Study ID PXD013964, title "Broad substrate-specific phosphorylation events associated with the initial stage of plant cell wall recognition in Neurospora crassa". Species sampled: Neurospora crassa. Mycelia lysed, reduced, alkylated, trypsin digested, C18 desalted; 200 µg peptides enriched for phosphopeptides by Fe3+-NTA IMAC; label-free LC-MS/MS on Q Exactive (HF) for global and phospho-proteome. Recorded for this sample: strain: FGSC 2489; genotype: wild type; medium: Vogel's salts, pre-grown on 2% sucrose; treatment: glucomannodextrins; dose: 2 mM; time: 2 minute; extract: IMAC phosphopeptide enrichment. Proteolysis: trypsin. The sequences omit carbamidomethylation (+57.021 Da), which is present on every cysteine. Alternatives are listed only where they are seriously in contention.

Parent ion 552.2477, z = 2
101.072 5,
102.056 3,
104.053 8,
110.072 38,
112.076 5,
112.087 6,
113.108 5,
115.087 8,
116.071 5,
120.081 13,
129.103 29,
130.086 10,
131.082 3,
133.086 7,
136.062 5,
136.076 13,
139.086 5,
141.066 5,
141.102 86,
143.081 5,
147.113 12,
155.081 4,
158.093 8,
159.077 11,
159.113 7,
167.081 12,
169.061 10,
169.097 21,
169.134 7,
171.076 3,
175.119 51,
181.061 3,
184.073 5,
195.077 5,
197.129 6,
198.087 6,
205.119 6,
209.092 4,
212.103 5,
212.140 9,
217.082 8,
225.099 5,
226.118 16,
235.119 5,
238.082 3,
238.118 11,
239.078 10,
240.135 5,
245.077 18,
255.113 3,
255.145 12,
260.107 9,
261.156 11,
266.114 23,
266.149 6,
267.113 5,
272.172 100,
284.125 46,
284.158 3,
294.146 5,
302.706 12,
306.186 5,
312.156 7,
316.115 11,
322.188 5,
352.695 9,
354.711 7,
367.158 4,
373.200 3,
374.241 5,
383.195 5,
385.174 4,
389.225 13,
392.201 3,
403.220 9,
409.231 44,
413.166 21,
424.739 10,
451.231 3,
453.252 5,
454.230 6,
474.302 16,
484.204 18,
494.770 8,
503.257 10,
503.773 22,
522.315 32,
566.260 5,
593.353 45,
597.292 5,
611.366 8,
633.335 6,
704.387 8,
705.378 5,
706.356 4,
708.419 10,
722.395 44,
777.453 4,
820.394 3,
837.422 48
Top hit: S(+79.97)VDEALHPR (0.99)
Modifications: phosphorylation on S1
Calculated monoisotopic mass: 1102.4808 Da
Mass error: +0.0 ppm
Intensity explained: 51%
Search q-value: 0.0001
Species: Neurospora crassa
Residues the ladder does not order: S1-V2
Explained peaks:
  102.056 E immonium
  110.072 H immonium
  112.087 R-NH3 immonium
  158.093 y1-NH3+
  169.097 b2-H3PO4+
  175.119 y1+
  217.082 int(DE-CO)
  235.119 int(HP)
  239.078 a2+
  245.077 int(DE)
  255.145 y2-NH3+
  272.172 y2+
  284.125 b3-H3PO4+
  316.115 int(DEA)
  322.188 int(ALH)
  352.695 y6-H2O++
  392.201 y3-NH3+
  409.231 y3+
  413.166 b4-H3PO4+
  451.231 int(EALH)
  484.204 b5-H3PO4+
  503.257 prec-H3PO4++
  522.315 y4+
  593.353 y5+
  597.292 b6-H3PO4+
  704.387 y6-H2O+
  722.395 y6+
  820.394 y7-NH3+
  837.422 y7+